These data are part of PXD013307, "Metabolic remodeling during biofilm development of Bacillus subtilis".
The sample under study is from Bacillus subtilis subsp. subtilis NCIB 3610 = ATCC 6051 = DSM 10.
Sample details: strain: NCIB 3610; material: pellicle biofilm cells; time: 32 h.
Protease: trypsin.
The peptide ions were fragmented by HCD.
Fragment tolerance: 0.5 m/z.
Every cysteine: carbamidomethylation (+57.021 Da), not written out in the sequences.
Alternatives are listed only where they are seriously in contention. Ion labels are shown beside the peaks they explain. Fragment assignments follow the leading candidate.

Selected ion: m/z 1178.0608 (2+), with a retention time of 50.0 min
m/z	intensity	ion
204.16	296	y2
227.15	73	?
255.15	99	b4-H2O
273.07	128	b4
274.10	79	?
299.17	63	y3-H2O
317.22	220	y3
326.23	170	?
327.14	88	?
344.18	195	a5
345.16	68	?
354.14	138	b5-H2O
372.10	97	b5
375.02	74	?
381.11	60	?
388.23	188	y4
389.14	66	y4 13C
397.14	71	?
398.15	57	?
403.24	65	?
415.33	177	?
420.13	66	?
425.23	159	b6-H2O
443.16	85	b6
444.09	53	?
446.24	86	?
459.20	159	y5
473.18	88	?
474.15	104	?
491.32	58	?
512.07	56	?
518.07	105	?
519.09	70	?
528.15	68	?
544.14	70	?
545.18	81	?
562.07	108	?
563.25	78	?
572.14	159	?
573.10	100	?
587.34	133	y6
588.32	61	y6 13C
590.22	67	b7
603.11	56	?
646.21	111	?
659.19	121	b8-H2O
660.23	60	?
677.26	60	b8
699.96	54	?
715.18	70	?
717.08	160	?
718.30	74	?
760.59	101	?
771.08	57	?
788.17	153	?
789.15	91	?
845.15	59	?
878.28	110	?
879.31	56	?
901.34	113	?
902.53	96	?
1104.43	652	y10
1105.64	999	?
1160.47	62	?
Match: GGTGVAFSWECVPEYQQAAIGK, high, 99%
Formula: C105H155N27O33S
Explained intensity: 38%
Cleavages seen: 11 of 21
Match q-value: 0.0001
Source protein: N-(5'-phosphoribosyl)anthranilate isomerase (trpF, P20167)
Order taken from the database: G1-G4, W9-V12, P13-Q16, G21-K22